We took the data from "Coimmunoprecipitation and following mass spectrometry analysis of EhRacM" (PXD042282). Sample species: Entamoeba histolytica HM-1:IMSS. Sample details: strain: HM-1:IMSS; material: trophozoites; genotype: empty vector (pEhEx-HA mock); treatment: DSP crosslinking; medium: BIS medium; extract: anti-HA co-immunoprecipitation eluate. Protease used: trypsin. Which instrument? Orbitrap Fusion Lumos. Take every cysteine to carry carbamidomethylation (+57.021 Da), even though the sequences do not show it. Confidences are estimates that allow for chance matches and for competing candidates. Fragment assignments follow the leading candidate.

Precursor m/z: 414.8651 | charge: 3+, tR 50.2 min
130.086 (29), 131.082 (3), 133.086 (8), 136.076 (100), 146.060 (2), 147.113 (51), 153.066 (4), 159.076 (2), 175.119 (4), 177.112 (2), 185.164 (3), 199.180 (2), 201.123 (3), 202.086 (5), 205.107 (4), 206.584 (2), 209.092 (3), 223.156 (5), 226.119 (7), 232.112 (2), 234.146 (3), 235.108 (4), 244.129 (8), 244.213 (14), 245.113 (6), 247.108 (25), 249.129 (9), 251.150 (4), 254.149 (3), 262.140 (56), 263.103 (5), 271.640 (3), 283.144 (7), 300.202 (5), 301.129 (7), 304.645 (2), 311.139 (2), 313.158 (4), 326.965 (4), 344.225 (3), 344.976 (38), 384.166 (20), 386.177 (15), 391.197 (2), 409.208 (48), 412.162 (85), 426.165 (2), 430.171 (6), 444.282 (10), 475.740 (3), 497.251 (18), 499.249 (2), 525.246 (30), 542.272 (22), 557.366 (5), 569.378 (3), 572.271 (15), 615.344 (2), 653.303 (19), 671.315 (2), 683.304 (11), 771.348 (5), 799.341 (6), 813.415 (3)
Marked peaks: y1 (147.113) | y2 (262.140) | y3 (409.208) | y3++ (205.107) | y4 (572.271) | y6 (813.415) | y7++ (475.740) | b3 (430.171) | b5 (671.315) | y1-NH3 (130.086) | y2-H2O (244.129) | y2-NH3 (245.113) | y3-H2O (391.197) | y5-NH3 (683.304) | b3-H2O (412.162) | b3-H2O++ (206.584) | b4-H2O (525.246) | b5-H2O (653.303) | internal HI-CO (223.156) | internal FD-CO (235.108) | internal HI (251.150) | internal FD (263.103) | internal YF-CO (283.144) | internal YH (301.129) | internal YF (311.139) | internal YFD (426.165) | internal YHIQ (542.272) | immonium Y (136.076)
Proposed sequence: EYHIQYFDK 99%
Theoretical neutral mass: 1241.5717 Da; Precursor error: +1.4 ppm; Share of listed intensity explained: 68%; Bond coverage: 6 of 8; Protein: Phospholipase B-like (EHI_114320, C4M8M7); Location: 243-251; Neutral mass: 1241.573 Da